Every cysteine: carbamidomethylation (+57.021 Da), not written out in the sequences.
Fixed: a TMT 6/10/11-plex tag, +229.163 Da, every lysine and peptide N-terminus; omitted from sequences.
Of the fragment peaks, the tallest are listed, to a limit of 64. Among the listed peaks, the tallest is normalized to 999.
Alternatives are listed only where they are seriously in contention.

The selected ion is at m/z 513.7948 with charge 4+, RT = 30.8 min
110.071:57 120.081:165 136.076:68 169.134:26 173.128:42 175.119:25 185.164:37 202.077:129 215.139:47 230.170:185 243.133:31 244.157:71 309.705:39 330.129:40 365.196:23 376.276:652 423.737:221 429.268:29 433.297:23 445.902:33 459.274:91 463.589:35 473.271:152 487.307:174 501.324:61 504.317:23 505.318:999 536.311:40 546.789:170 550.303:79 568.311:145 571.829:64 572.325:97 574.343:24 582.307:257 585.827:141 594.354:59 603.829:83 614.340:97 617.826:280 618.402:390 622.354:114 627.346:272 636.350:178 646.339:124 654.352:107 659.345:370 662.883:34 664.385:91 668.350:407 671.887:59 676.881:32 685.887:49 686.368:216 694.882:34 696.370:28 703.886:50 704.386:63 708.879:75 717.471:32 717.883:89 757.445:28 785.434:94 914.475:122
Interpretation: FTRPDVM(ox)AATVIEK
P(correct): 99%
Theoretical neutral mass: 2051.1491 Da; Share of listed intensity explained: 60%; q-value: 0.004; Neutral mass: 2051.150 Da
Peak labels:
| m/z | ion |
|---|---|
| 120.081 | immonium F |
| 215.139 | int(IE-CO) |
| 230.170 | tag ion |
| 243.133 | int(IE) |
| 244.157 | y2-H2O^2 |
| 309.705 | y3^2 |
| 376.276 | y1 |
| 423.737 | b5^2 |
| 473.271 | b6^2 |
| 487.307 | y2-H2O |
| 505.318 | y2 |
| 546.789 | b7^2 |
| 582.307 | b8^2 |
| 617.826 | b9^2 |
| 618.402 | y3 |
| 659.345 | b10-H2O^2 |
| 668.350 | b10^2 |
| 708.879 | b11-H2O^2 |
| 717.471 | y4 |
| 717.883 | b11^2 |

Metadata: The sample comes from Chryseobacterium sp. P567. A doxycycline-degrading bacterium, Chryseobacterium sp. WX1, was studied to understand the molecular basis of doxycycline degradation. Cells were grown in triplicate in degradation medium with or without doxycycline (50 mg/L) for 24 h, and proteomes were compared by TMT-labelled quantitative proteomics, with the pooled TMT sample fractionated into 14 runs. Sample conditions: strain: WX1; material: cells; time: 24 h; medium: doxycycline degradation medium. Digestion of the proteins employed trypsin. Recorded with HCD fragmentation (instrument: Orbitrap Exploris 480).